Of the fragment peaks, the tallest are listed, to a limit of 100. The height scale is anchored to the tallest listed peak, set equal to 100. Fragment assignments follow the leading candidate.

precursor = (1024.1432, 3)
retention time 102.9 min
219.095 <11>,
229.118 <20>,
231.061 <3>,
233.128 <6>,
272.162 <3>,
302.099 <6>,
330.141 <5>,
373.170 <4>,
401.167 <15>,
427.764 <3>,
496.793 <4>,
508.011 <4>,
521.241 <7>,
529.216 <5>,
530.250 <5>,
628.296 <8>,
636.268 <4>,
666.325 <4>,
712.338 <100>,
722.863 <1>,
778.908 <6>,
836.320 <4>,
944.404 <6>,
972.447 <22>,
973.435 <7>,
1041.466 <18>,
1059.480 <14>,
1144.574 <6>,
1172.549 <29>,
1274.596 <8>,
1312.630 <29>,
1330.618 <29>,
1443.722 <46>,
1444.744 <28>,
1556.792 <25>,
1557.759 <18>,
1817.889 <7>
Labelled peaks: 219.095 y2 +EA, 712.338 b7, 972.447 b9 +PY, 1059.480 b10 +S, 530.250 b10 2+, 1172.549 b11 +I, 1330.618 b13 +TG, 1443.722 b14 +I, 1556.792 b15 +I, 778.908 b15 2+, 1041.466 b10-H2O, 521.241 b10-H2O 2+, 628.296 b12-H2O 2+, 1312.630 b13-H2O, 1144.574 a11, 229.118 internal VE, 231.061 internal DD, 302.099 internal DDA, 401.167 internal AVDD
Shortlist:
#1 RPASNADPYSITGIIMETC[+57.0215]FGAVDDAVEA | fairly high, 90%
PTMs: carbamidomethylation on C19
Calculated mass: 3069.4060 Da
Intensity explained: 77%
Backbone bonds with an ion: 8 of 28
Taxon: Sordaria macrospora
Stretches of unproven order: R1-D7, P8-Y9, T12-G13, M16-V27, E28-A29

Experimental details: Organism of origin: Sordaria macrospora. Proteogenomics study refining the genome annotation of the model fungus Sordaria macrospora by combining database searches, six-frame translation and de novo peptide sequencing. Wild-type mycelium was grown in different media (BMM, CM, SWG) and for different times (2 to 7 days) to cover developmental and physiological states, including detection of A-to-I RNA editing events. Conditions of this sample: strain: R19027 (wild type); genotype: wild type; genome: PRJNA391581; material: mycelium; time: 7 days; medium: BMM liquid medium; method: trypsin digestion, pH 8. Protease for the digest: trypsin.